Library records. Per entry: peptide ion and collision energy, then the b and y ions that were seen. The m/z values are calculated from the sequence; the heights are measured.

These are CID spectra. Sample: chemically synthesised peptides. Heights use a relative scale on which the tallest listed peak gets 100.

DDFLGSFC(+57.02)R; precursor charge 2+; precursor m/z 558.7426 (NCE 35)
175.1190	2	y1
231.0612	3	b2
285.1287	1	y4^2
313.6394	1	y5^2
335.1496	6	y2
370.1814	1	y6^2
378.1296	40	b3
443.7156	14	y7^2
482.2180	14	y3
491.2137	46	b4
501.2291	1	y8^2
548.2351	11	b5
569.2501	15	y4
626.2715	100	y5
635.2672	7	b6
739.3556	27	y6
782.3356	3	b7
886.4240	5	y7
942.3662	3	b8
1001.4509	1	y8

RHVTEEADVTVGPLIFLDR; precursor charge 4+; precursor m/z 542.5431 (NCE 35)
165.4326	1	b4^3
175.1190	3	y1
197.1215	1	b3^2
202.1186	1	y3^2
208.4468	1	b5^3
251.4610	1	b6^3
275.6528	5	y4^2
290.1459	8	y2
294.1673	1	b2
312.1666	2	b5^2
313.4824	1	b8^3
332.1949	8	y5^2
346.5052	1	b9^3
376.6879	2	b6^2
380.1878	3	b10^3
388.7369	1	y6^2
393.2357	2	b3
403.2299	20	y3
412.2065	7	b7^2
413.2106	8	b11^3
432.2177	36	b12^3
437.2633	35	y7^2
464.5686	7	b13^3
465.7740	43	y8^2
469.7200	9	b8^2
494.2834	3	b4
502.2633	72	b14^3
515.3082	20	y9^2
519.2542	22	b9^2
550.2984	61	y4
565.8320	4	y10^2
569.7780	27	b10^2
588.9808	20	b16^3
615.3663	1	y11^2
619.3122	14	b11^2
623.3260	3	b5
626.6755	14	b17^3
647.8229	65	b12^2
663.3824	27	y5
671.0214	3	y18^3
696.3493	8	b13^2
708.3983	2	y13^2
752.8914	100	b14^2
776.4665	3	y6
809.4334	27	b15^2
823.4057	2	b7
837.4409	1	y15^2
873.5193	16	y7
930.5407	8	y8
937.4989	1	y17^2
938.4326	2	b8
939.5096	1	b17^2
1029.6091	1	y9
1037.5011	1	b9
1138.5487	1	b10
1237.6172	1	b11
1294.6385	1	b12

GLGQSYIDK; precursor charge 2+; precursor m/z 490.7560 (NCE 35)
147.1128	5	y1
171.1128	12	b2
228.1343	6	b3
262.1397	21	y2
313.1632	2	y5^2
356.1928	14	b4
375.2238	100	y3
377.1925	7	y6^2
405.7032	19	y7^2
443.2249	6	b5
462.2453	12	y8^2
538.2871	13	y4
606.2882	7	b6
625.3192	47	y5
719.3723	8	b7
753.3777	11	y6
810.3992	51	y7
834.3992	13	b8
923.4833	1	y8

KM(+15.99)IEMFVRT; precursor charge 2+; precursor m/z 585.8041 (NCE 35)
276.1376	17	b2
276.1666	17	y2
325.1560	5	b5^2
327.1756	2	y5^2
375.2350	9	y3
389.2217	5	b3
448.2245	2	b7^2
448.2390	2	y7^2
518.2643	20	b4
521.7567	10	y8^2
522.3035	32	y4
526.2750	29	b8^2
649.3048	7	b5
653.3439	46	y5
782.3865	55	y6
796.3732	6	b6
895.4416	100	b7
895.4706	100	y7
1042.5060	83	y8
1051.5427	1	b8

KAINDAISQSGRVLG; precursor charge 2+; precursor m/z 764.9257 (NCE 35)
288.1918	1	y3
313.2234	5	b3
407.2269	2	b8^2
427.2664	4	b4
444.2929	2	y4
471.2562	3	b9^2
494.2827	2	y10^2
501.3144	13	y5
542.2933	28	b5
543.2829	11	b11^2
588.3464	19	y6
613.3304	16	b6
621.3335	28	b12^2
665.3597	9	y13^2
670.8677	92	b13^2
716.4050	12	y7
726.4145	45	b7
727.4097	100	b14^2
803.4370	71	y8
813.4465	5	b8
916.5211	27	y9
941.5051	8	b9
987.5582	55	y10
1028.5371	5	b10
1085.5586	3	b11
1102.5851	18	y11
1216.6281	24	y12
1241.6597	1	b12
1329.7122	12	y13
1340.7281	1	b13
1400.7493	21	y14

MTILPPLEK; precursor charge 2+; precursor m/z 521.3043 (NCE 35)
147.1128	1	y1
233.0954	13	b2
276.1554	1	y2
292.1761	1	y5^2
346.1795	16	b3
348.7182	1	y6^2
389.2395	1	y3
405.2602	5	y7^2
455.7840	3	y8^2
459.2636	36	b4
486.2922	3	y4
556.3163	1	b5
583.3450	100	y5
653.3691	1	b6
696.4291	27	y6
766.4532	2	b7
809.5131	31	y7
895.4957	3	b8
910.5608	4	y8

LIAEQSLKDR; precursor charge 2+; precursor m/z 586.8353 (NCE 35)
175.1190	5	y1
227.1754	12	b2
290.1459	7	y2
298.2125	4	b3
309.6821	1	y5^2
373.7114	4	y6^2
418.2408	8	y3
427.2551	4	b4
438.2327	8	y7^2
442.2660	2	b8^2
473.7513	100	y8^2
499.7795	1	b9^2
530.2933	22	y9^2
531.3250	9	y4
555.3137	6	b5
618.3569	21	y5
642.3457	2	b6
746.4155	22	y6
755.4298	2	b7
875.4581	17	y7
883.5247	1	b8
946.4952	54	y8
998.5517	19	b9
1059.5793	1	y9

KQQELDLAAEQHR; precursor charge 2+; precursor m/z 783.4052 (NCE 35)
257.1608	5	b2
312.1779	7	y2
356.1803	1	y6^2
385.2194	3	b3
412.7223	2	y7^2
428.2322	1	b7^2
440.2365	25	y3
470.2358	2	y8^2
499.2693	6	b9^2
514.2620	2	b4
526.7778	2	y9^2
563.7906	1	b10^2
569.2791	34	y4
591.2991	3	y10^2
627.3461	12	b5
640.3162	55	y5
655.3284	11	y11^2
696.3493	4	b12^2
711.3533	97	y6
719.3577	51	y12^2
742.3730	69	b6
824.4373	100	y7
855.4570	14	b7
926.4942	16	b8
939.4643	50	y8
997.5313	12	b9
1052.5483	39	y9
1126.5739	15	b10
1181.5909	25	y10
1254.6324	9	b11
1309.6495	37	y11
1391.6914	15	b12
1437.7081	4	y12

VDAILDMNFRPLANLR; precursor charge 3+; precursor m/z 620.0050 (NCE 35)
215.1026	4	b2
237.1452	1	y4^2
286.1397	7	b3
288.2030	1	y2
342.2136	1	y6^2
399.2238	8	b4
402.2459	1	y3
420.2641	2	y7^2
473.2831	1	y4
493.7983	2	y8^2
512.3079	5	b5
550.8198	3	y9^2
586.3671	1	y5
588.2975	8	b10^2
616.3400	1	y10^2
627.3348	1	b6
636.8239	1	b11^2
673.8535	30	y11^2
683.4199	7	y6
693.3659	1	b12^2
728.8845	1	b13^2
730.3956	100	y12^2
758.3753	1	b7
786.9376	22	y13^2
822.4561	23	y14^2
839.5210	1	y7
842.4480	1	b15^2
872.4182	1	b8
879.9696	10	y15^2
986.5894	1	y8
1019.4866	1	b9
1175.5878	1	b10